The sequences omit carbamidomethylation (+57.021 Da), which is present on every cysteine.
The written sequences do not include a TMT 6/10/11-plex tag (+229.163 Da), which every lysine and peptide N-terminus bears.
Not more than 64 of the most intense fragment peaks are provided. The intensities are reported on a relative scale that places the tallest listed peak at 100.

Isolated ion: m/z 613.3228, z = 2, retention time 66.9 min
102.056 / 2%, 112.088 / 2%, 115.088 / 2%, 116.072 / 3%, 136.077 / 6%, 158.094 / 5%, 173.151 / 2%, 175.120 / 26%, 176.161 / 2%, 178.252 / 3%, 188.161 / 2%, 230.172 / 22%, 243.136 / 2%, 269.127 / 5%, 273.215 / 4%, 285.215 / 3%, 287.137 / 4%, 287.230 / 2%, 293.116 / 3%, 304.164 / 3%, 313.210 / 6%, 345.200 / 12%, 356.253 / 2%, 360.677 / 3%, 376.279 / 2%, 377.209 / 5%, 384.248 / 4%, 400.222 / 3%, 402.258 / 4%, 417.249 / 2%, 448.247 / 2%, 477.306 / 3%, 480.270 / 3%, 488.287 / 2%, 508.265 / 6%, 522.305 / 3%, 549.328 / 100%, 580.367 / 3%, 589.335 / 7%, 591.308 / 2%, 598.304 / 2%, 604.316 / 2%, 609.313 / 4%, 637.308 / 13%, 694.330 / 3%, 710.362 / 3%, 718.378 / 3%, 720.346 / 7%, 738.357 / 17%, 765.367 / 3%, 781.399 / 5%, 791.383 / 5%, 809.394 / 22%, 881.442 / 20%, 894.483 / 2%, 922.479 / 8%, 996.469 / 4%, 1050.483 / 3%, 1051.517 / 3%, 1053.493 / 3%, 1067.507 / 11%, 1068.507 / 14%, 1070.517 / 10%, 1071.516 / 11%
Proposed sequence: DYETALER
Estimated probability: 99%
Alternatives: none in contention
Calculated monoisotopic mass: 1224.6189 Da | Error: +9.9 ppm | Explained intensity: 49% | Backbone bonds with an ion: 7 of 7 | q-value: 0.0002 | Neutral mass: 1224.631 Da | Order taken from the database: none
What each peak is: 175.120 y1 | 230.172 whole tag | 809.394 b5 | 881.442 y7 | 738.357 b4 | 637.308 b3 | 345.200 b1 | 922.479 b6 | 720.346 b4-H2O | 589.335 y5 | 136.077 imm. Y | 508.265 b2 | 781.399 a5 | 158.094 y1-NH3 | 791.383 b5-H2O | 609.313 a3 | 287.137 y2-NH3 | 1051.517 b7 | 293.116 int. YE | 710.362 a4 | 718.378 y6 | 400.222 y3-NH3 | 304.164 y2 | 480.270 a2 | 243.136 int. LE | 102.056 imm. E | 604.316 p-H2O^2 | 488.287 y4 | 417.249 y3 | 894.483 a6 | 112.088 imm. R-NH3

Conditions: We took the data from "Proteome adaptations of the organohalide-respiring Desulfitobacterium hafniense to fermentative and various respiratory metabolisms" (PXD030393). The sample under study is from Desulfitobacterium hafniense DCB-2. Recorded for this sample: strain: DCB-2; material: cells; extract: OFF-Gel peptide fraction; fraction: 01. The enzyme used for digestion was trypsin. Mass spectrometer: Orbitrap Fusion Lumos. Fragmentation method: HCD.